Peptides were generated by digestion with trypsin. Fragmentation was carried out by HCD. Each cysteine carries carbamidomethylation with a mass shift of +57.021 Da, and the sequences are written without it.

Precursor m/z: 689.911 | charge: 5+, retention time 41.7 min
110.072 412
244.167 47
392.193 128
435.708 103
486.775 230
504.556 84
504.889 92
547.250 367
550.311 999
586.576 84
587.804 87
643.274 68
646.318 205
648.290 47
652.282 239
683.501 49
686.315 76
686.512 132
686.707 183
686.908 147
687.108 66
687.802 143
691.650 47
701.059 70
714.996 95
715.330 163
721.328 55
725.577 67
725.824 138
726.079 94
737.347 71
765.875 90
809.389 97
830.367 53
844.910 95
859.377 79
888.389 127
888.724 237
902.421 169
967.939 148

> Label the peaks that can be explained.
{"y(2) +PK": 244.167, "y(8)++": 486.775, "y(10)++ +SD": 587.804, "y(14)++": 765.875, "y(15)++ +S": 809.389, "y(16)++ +A": 844.910, "y(17)++ +D": 902.421, "y(18)++ +M": 967.939, "y(20)+++ +AH": 714.996, "y(24)+++": 830.367, "y(25)+++ +S": 859.377, "y(26)+++ +S": 888.389, "b(5)": 547.250, "b(6) +V": 646.318, "b(7)++ +H": 392.193, "b(8)++ +S": 435.708, "b(13)++": 652.282, "b(14)++ +A": 687.802, "b(15)+++ +H": 504.556, "b(17)+++ +MD": 586.576, "b(13)-H2O++": 643.274, "immonium H": 110.072, "b(15)+++ 13C": 504.889, "y(20)+++ 13C": 715.330, "y(26)+++ 13C": 888.724}

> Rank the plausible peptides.
TRSSDVHSSGSSDAHMDASGPSDSDMPSRTRPK
Reliability: 99%

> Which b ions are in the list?
b5, b6, b7, b8, b13, b14, b15 and b17.

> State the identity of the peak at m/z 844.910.
The annotation at m/z 844.910 is y(16)++, which stands for the last 16 residues (ASGPSDSDMPSRTRPK), charge 2+.

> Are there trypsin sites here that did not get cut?
It contains 2, located after R2 and R29.

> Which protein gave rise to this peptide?
U2 snRNP-associated SURP motif-containing protein (U2SURP, O15042), residues 16 to 48.